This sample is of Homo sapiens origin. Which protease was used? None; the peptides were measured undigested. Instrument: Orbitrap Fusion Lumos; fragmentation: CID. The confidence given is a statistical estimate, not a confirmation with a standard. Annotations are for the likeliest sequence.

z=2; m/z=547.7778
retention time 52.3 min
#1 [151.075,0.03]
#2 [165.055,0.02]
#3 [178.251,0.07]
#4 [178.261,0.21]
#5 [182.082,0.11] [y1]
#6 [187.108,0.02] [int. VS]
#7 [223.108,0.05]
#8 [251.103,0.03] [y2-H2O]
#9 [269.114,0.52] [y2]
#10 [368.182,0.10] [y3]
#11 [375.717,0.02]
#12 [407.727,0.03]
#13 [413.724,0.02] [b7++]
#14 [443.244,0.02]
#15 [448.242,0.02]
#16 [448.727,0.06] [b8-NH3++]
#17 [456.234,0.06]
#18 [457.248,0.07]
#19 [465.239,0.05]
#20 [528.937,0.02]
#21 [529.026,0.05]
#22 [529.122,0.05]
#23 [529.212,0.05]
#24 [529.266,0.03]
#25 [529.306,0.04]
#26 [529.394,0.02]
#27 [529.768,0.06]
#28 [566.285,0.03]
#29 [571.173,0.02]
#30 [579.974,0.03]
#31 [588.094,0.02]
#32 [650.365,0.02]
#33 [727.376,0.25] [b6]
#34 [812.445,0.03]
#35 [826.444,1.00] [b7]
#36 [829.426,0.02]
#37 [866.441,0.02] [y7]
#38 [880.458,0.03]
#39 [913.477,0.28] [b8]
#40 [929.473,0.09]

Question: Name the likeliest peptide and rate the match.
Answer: DIRDNIVSY
Chance of being right: 0.99
Lower-ranked matches: none in contention

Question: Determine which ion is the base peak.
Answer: The ion b7 gives the peak at m/z 826.444; it corresponds to the first 7 residues (DIRDNIV), charge 1+.